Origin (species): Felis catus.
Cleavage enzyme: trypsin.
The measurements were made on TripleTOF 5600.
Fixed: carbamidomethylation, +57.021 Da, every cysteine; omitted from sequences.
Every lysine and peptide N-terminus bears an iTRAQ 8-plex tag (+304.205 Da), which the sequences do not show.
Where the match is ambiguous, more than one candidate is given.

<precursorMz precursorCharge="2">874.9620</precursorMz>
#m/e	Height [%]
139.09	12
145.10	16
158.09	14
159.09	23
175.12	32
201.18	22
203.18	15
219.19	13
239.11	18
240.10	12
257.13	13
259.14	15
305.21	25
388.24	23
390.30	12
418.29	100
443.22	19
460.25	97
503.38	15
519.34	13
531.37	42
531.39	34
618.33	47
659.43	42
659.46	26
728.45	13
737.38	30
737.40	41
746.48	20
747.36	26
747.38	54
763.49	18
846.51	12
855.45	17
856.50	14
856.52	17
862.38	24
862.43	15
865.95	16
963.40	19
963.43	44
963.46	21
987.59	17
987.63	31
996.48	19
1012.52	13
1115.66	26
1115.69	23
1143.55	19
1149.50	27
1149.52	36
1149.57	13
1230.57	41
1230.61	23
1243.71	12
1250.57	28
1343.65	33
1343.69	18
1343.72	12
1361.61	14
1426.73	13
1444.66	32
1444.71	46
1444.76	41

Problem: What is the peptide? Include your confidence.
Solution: TLSFGSDLNYATR - 0.99

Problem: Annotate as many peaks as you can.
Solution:
y1-NH3+: 158.09
y1+: 175.12
y2-NH3+: 259.14
whole tag: 305.21
b2+: 519.34
y6+: 737.40
precursor-H2O++: 865.95
y9+: 996.48
b7+: 1012.52
y10+: 1143.55
y11+: 1230.57
y12+: 1343.65
Further peaks fit a co-eluting peptide: LLQSQIQQQTWTDEGTPSTR [z=3] - y4+ 460.25, y8+ 862.38, y9+ 963.43, y10+ 1149.52, y11+ 1250.57